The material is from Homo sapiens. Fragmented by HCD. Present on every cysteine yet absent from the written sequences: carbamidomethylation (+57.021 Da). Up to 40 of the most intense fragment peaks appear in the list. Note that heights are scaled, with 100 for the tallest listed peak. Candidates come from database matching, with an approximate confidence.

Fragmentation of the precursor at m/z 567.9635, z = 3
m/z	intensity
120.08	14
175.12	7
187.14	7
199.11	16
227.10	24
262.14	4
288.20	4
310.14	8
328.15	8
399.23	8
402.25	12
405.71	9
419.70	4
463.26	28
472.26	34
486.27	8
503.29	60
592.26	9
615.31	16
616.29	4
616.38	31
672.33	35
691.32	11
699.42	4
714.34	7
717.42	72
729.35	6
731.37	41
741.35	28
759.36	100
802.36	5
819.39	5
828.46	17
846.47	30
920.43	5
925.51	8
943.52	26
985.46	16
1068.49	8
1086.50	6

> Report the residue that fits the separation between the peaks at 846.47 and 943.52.
Taking the difference yields 97.05, in agreement with proline (P), residue mass 97.05.

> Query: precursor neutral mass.
It is 1700.869 Da, since (m/z − 1.00728) × 3 gives that value.

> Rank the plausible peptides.
RLESEGSPETLTNLR - 99%

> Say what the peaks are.
mz,ion
175.12,y1
288.20,y2
402.25,y3
503.29,y4
616.38,y5
717.42,y6
846.47,y7
943.52,y8
472.26,y8(2+)
399.23,b3
486.27,b4
615.31,b5
672.33,b6
759.36,b7
985.46,b9
1086.50,b10
699.42,y6-H2O
828.46,y7-H2O
925.51,y8-H2O
463.26,y8-H2O(2+)
741.35,b7-H2O
419.70,b8-H2O(2+)
1068.49,b10-H2O
731.37,a7
199.11,internal PE-CO
227.10,internal PE
310.14,internal PET-H2O
328.15,internal PET

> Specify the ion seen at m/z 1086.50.
Ion: b10. m/z: 1086.50. Corresponds to the first 10 residues (RLESEGSPET), charge 1+.

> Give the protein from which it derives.
Very-long-chain (3R)-3-hydroxyacyl-CoA dehydratase 3 (HACD3, Q9P035), residues 132 to 146.

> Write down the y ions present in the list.
y1, y2, y3, y4, y5, y6, y7 and y8.

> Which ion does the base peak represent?
m/z: 759.36 | Ion: b7 | Description: the first 7 residues (RLESEGS), charge 1+